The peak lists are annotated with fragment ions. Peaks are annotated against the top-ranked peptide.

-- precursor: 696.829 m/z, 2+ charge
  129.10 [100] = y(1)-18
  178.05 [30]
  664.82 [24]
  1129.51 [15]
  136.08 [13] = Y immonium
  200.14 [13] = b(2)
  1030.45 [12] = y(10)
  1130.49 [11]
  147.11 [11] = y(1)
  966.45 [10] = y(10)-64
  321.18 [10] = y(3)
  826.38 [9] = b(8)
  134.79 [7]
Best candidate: KAYGGAYDVM[Oxidation]SSK (confidence 0.90)
Formula: C60H93N15O21S
Calculated monoisotopic mass: 1391.6391 Da
Intensity explained: 67%
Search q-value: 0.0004
Protein: Propionyl-CoA carboxylase beta chain, mitochondrial (PCCB, P05166)
Position in protein: 433-445
Observed mass: 1391.643 Da

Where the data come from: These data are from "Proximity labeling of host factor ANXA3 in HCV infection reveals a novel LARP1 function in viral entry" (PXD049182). Sample conditions: organism: Homo sapiens; hepatitis C virus; strain: Huh7.5; material: cell lysate streptavidin pull-down; extract: biotinylated proteins, streptavidin enrichment, in-gel trypsin digest. The protein sample was treated with trypsin for digestion. Instrument used: Q Exactive. Fragmentation used: HCD.